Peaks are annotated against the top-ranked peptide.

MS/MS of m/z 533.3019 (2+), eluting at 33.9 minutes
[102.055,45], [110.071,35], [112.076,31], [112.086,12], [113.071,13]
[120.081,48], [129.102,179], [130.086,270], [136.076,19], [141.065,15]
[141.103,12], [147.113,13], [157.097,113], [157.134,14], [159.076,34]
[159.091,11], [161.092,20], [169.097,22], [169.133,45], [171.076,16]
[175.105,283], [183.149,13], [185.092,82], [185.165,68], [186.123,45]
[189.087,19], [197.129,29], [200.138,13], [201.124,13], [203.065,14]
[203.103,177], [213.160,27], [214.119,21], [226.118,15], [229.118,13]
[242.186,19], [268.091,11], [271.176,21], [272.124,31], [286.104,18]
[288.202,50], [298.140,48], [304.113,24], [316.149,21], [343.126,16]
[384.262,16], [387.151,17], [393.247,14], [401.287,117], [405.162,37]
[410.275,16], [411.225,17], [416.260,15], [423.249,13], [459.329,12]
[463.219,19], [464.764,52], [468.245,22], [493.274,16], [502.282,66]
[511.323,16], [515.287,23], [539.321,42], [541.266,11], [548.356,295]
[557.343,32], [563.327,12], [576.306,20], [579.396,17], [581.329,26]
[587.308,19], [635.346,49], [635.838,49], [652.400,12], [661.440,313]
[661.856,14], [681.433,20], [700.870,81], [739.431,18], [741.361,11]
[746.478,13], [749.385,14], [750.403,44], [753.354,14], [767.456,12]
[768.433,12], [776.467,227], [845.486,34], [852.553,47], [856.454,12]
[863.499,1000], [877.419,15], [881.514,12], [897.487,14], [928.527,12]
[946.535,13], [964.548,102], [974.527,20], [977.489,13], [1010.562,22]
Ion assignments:
  288.202 y2 +LR
  401.287 y3 +L
  548.356 y4 +F
  661.440 y5 +L
  776.467 y6 +D
  863.499 y7 +S
  964.548 y8 +T
  203.103 b2 +TT
  405.162 b4 +SD
  271.176 y2-NH3
  384.262 y3-NH3
  845.486 y7-H2O
  423.249 y7-H2O^2
  946.535 y8-H2O
  185.092 b2-H2O
  272.124 b3-H2O
  387.151 b4-H2O
  175.105 a2
  161.092 TS-CO internal
  171.076 TS-H2O internal
  189.087 TS internal
  201.124 DL-CO internal
  203.065 SD internal
  229.118 DL internal
  286.104 TSD-H2O internal
  298.140 SDL-H2O internal
  304.113 TSD internal
  316.149 SDL internal
  463.219 SDLF internal
  112.086 Imm-R-NH3
  120.081 Imm-F
Assignment: TTSDLFLLR
Confidence in the match: 0.99
Molecular formula: C48H80N12O15
Theoretical neutral mass: 1064.5866 Da
Bond coverage: 7 of 8
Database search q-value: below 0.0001
Protein match: UTP--glucose-1-phosphate uridylyltransferase (Amuc_1741, B2UMK3)
Species: Akkermansia muciniphila
Precursor neutral mass: 1064.589 Da
Residues whose order the peaks leave open: L8-R9

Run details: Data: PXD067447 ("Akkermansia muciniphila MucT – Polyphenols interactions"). Source organism: Akkermansia muciniphila ATCC BAA-835. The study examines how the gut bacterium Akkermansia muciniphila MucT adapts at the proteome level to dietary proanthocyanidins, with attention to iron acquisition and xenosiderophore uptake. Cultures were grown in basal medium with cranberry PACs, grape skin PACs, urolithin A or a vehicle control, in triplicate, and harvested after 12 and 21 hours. Sample conditions: strain: MucT (ATCC BAA-835); material: cells; medium: basal medium; treatment: vehicle control; time: 21 h. The proteins underwent trypsin digestion. Spectra were recorded on Orbitrap Exploris 480 using HCD fragmentation.